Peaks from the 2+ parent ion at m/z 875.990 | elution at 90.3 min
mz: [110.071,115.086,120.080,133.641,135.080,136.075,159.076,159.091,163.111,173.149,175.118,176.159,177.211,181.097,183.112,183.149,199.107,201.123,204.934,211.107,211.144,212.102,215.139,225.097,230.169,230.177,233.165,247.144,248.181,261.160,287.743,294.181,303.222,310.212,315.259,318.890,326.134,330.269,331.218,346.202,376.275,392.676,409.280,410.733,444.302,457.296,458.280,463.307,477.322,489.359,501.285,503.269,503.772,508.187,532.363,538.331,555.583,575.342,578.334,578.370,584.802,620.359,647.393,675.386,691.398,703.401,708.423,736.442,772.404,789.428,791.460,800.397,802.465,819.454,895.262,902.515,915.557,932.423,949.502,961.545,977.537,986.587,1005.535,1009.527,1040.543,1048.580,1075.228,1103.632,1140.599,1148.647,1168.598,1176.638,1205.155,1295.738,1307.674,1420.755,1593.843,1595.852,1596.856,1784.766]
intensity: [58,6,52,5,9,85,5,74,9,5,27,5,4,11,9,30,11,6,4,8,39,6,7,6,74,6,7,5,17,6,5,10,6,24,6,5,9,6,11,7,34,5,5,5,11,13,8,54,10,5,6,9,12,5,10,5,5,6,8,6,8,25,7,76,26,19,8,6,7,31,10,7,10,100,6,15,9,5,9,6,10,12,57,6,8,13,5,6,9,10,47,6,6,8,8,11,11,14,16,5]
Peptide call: (+229.16)-TLMQVLAFLSQDR
Estimated confidence: strong
Formula: C75[13C]4H132N19[15N]O22S; Calculated monoisotopic mass: 1749.9650 Da; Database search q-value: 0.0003; Neutral mass: 1749.965 Da
Peak identities: 120.08 (Imm-F); 175.12 (y1); 230.17 (cleaved tag); 303.22 (a1); 331.22 (b1); 444.30 (b2); 575.34 (b3); 703.40 (b4); 802.47 (b5); 915.56 (b6); 949.50 (y8); 986.59 (b7); 1048.58 (y9); 1176.64 (y10); 1307.67 (y11); 1420.76 (y12)

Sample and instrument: The sample was obtained from Mus musculus. Conditions of this sample: strain: C57BL/6N; sex: male and female mixed in TMT set. The proteins were cleaved with trypsin. Spectra were recorded on Orbitrap Exploris 240 using HCD fragmentation.